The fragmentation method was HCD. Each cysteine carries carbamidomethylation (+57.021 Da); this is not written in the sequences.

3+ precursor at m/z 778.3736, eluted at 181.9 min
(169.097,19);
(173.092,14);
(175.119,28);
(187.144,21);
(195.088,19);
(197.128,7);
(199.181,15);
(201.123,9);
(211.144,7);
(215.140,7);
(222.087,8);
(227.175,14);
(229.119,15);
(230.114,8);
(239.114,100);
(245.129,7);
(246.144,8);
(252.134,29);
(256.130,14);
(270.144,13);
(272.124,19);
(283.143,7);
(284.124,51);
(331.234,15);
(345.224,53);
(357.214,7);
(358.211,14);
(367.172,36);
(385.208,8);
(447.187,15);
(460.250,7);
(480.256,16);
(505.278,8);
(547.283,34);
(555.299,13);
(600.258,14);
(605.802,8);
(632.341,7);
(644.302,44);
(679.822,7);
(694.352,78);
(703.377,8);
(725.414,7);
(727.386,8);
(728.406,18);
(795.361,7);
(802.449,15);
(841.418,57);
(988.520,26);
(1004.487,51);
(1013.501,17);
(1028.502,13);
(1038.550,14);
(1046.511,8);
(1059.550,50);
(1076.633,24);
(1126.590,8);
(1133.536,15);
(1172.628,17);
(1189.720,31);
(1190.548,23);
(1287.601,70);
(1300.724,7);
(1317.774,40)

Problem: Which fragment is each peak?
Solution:
175.119 → y1
284.124 → PGE internal
345.224 → y3
357.214 → LAAT internal
447.187 → PGEY internal
460.250 → y4
547.283 → y5
555.299 → b6-H2O
644.302 → y11^2
679.822 → y12^2
694.352 → y6
727.386 → b8-H2O
841.418 → y7
1004.487 → y8
1028.502 → b11-H2O
1046.511 → b11
1133.536 → y9
1190.548 → y10
1287.601 → y11

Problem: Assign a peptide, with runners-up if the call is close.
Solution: MGSLLAATTEAPGEYFFSDGIR [0.99]

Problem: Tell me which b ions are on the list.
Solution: b11.

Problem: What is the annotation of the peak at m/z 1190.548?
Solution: m/z 1190.548: y10, the last 10 residues (GEYFFSDGIR), charge 1+.

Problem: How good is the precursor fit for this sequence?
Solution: Expected m/z 778.3755; deviation -2.4 ppm.